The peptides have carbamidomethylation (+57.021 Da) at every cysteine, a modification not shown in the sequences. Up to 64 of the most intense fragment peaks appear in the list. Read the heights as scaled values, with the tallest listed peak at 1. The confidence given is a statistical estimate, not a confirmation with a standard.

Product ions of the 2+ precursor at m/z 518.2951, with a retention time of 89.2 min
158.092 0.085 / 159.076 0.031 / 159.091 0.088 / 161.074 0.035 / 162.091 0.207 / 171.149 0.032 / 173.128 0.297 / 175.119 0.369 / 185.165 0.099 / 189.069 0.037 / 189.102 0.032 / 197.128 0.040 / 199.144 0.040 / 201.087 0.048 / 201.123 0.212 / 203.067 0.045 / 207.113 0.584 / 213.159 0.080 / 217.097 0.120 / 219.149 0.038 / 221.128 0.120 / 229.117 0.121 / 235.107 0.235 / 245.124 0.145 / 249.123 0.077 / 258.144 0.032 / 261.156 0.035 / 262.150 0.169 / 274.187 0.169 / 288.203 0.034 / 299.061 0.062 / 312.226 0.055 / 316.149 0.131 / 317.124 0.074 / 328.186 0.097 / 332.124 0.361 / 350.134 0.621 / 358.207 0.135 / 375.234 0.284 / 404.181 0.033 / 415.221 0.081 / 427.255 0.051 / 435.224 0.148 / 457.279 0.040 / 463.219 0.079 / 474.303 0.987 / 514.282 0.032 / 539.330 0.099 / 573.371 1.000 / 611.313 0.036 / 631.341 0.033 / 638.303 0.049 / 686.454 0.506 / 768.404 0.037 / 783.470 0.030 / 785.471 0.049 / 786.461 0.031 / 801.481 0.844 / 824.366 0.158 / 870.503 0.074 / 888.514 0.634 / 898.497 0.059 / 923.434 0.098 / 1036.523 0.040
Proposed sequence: FSDLVVLSR [confident]
Molecular formula: C47H78N12O14
Explained intensity: 82%
From protein: Universal stress protein family protein (SPO3527, Q5LMN6)
Precursor neutral mass: 1034.576 Da
Order taken from the database: none
Ions assigned:
158.092 0.085 "y1-NH3+" / 159.076 0.031 "unassigned" / 159.091 0.088 "unassigned" / 161.074 0.035 "unassigned" / 162.091 0.207 "unassigned" / 171.149 0.032 "internal VV-CO" / 173.128 0.297 "internal LS-CO" / 175.119 0.369 "y1+" / 185.165 0.099 "internal LV-CO" / 189.069 0.037 "unassigned" / 189.102 0.032 "unassigned" / 197.128 0.040 "unassigned" / 199.144 0.040 "internal VV" / 201.087 0.048 "unassigned" / 201.123 0.212 "internal LS" / 203.067 0.045 "internal SD" / 207.113 0.584 "a2+" / 213.159 0.080 "internal LV" / 217.097 0.120 "b2-H2O+" / 219.149 0.038 "unassigned" / 221.128 0.120 "unassigned" / 229.117 0.121 "internal DL" / 235.107 0.235 "b2+" / 245.124 0.145 "y2-NH3+" / 249.123 0.077 "unassigned" / 258.144 0.032 "unassigned" / 261.156 0.035 "unassigned" / 262.150 0.169 "y2+" / 274.187 0.169 "unassigned" / 288.203 0.034 "unassigned" / 299.061 0.062 "unassigned" / 312.226 0.055 "internal LVV" / 316.149 0.131 "internal SDL" / 317.124 0.074 "unassigned" / 328.186 0.097 "internal DLV" / 332.124 0.361 "b3-H2O+" / 350.134 0.621 "b3+" / 358.207 0.135 "y3-NH3+" / 375.234 0.284 "y3+" / 404.181 0.033 "unassigned" / 415.221 0.081 "internal SDLV" / 427.255 0.051 "internal DLVV" / 435.224 0.148 "a4+" / 457.279 0.040 "y4-NH3+" / 463.219 0.079 "b4+" / 474.303 0.987 "y4+" / 514.282 0.032 "unassigned" / 539.330 0.099 "unassigned" / 573.371 1.000 "y5+" / 611.313 0.036 "unassigned" / 631.341 0.033 "unassigned" / 638.303 0.049 "unassigned" / 686.454 0.506 "y6+" / 768.404 0.037 "unassigned" / 783.470 0.030 "y7-H2O+" / 785.471 0.049 "unassigned" / 786.461 0.031 "unassigned" / 801.481 0.844 "y7+" / 824.366 0.158 "unassigned" / 870.503 0.074 "y8-H2O+" / 888.514 0.634 "y8+" / 898.497 0.059 "unassigned" / 923.434 0.098 "unassigned" / 1036.523 0.040 "unassigned"

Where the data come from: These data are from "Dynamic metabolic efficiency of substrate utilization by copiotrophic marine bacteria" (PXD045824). Species in the dataset: Alteromonas macleodii and Ruegeria pomeroyi DSS-3. The sample: strain: DSS-3; material: cells; medium: acetate. Digestion was done with trypsin. Measured on Orbitrap Fusion.